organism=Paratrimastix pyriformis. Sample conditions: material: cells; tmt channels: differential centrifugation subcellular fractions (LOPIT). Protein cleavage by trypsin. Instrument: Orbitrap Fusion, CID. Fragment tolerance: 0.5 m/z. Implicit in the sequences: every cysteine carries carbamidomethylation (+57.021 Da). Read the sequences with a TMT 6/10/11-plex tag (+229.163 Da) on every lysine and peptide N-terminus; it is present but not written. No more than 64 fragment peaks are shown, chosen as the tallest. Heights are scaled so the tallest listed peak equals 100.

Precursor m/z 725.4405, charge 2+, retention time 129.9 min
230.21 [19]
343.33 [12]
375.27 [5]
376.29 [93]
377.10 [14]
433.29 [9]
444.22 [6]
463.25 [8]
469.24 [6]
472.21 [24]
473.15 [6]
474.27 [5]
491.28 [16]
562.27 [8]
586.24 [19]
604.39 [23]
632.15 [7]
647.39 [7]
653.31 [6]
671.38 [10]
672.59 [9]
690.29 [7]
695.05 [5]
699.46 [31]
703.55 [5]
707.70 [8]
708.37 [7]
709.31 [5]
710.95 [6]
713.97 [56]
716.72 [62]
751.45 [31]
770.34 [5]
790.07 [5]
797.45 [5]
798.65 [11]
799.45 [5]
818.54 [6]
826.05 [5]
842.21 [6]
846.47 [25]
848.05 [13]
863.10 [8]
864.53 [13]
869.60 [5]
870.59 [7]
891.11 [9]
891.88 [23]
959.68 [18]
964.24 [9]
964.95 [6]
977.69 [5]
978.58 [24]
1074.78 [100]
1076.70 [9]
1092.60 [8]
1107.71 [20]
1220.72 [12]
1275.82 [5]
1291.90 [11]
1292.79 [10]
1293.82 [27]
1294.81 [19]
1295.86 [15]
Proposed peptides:
1. LENLFLDK (prob. 99%)
PTMs: only the fixed ones | Monoisotopic mass: 1448.8645 Da | Precursor error: +1.4 ppm | Intensity explained: 56% | Bond coverage: 7 of 7 | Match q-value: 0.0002 | Protein match: Nuak2 protein (PAPYR_6908, A0ABQ8UFK6) | Location: 134-141 | Taxon: Paratrimastix pyriformis
Identified fragments: {"376.29": "y1", "491.28": "y2", "604.39": "y3", "751.45": "y4", "864.53": "y5", "978.58": "y6", "1107.71": "y7", "343.33": "b1", "472.21": "b2", "586.24": "b3", "699.46": "b4", "846.47": "b5", "959.68": "b6", "1074.78": "b7", "444.22": "a2", "671.38": "a4", "818.54": "a5", "716.72": "precursor-H2O++", "377.10": "y1 isotope", "473.15": "b2 isotope"}